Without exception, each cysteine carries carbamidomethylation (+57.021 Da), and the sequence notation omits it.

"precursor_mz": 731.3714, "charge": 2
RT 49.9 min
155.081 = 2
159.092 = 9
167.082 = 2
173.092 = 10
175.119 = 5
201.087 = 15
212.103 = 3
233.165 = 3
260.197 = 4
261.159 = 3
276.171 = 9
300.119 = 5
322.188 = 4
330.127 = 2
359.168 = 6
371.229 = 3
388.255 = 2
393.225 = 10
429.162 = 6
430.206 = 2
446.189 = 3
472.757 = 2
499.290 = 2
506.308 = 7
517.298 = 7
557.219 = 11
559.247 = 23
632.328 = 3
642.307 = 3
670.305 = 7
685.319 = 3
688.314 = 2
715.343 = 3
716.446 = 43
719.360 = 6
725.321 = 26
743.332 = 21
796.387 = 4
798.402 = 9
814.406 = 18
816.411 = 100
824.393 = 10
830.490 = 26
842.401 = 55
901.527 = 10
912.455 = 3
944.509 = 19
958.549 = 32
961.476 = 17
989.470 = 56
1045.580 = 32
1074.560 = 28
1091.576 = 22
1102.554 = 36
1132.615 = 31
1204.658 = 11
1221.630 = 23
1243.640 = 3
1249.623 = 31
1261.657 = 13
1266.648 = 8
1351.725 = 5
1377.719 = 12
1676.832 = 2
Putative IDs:
1. AEESSGANPIIAFR - confident, 99%
Elemental formula: C63H100N18O22; Precursor error: +1.6 ppm; Explained intensity: 27%; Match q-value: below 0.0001; Order not fixed by the main ion series: A1-E2, P9-I10
Assignments:
155.081 = 2 "?"
159.092 = 9 "?"
167.082 = 2 "?"
173.092 = 10 "a2"
175.119 = 5 "y1"
201.087 = 15 "b2"
212.103 = 3 "?"
233.165 = 3 "?"
260.197 = 4 "?"
261.159 = 3 "?"
276.171 = 9 "?"
300.119 = 5 "?"
322.188 = 4 "y2"
330.127 = 2 "b3"
359.168 = 6 "?"
371.229 = 3 "?"
388.255 = 2 "?"
393.225 = 10 "y3"
429.162 = 6 "?"
430.206 = 2 "?"
446.189 = 3 "?"
472.757 = 2 "?"
499.290 = 2 "?"
506.308 = 7 "y4"
517.298 = 7 "?"
557.219 = 11 "?"
559.247 = 23 "?"
632.328 = 3 "?"
642.307 = 3 "?"
670.305 = 7 "?"
685.319 = 3 "?"
688.314 = 2 "?"
715.343 = 3 "?"
716.446 = 43 "y6"
719.360 = 6 "?"
725.321 = 26 "?"
743.332 = 21 "?"
796.387 = 4 "?"
798.402 = 9 "?"
814.406 = 18 "?"
816.411 = 100 "?"
824.393 = 10 "?"
830.490 = 26 "y7"
842.401 = 55 "?"
901.527 = 10 "y8"
912.455 = 3 "?"
944.509 = 19 "?"
958.549 = 32 "y9"
961.476 = 17 "?"
989.470 = 56 "?"
1045.580 = 32 "y10"
1074.560 = 28 "?"
1091.576 = 22 "?"
1102.554 = 36 "?"
1132.615 = 31 "y11"
1204.658 = 11 "?"
1221.630 = 23 "?"
1243.640 = 3 "y12-H2O"
1249.623 = 31 "?"
1261.657 = 13 "y12"
1266.648 = 8 "?"
1351.725 = 5 "?"
1377.719 = 12 "?"
1676.832 = 2 "?"

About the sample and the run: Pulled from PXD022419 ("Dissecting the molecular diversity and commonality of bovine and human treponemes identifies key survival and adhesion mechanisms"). Sample conditions: organism: Treponema phagedenis; material: cell pellet. Digested with trypsin. The spectra were recorded on Q Exactive.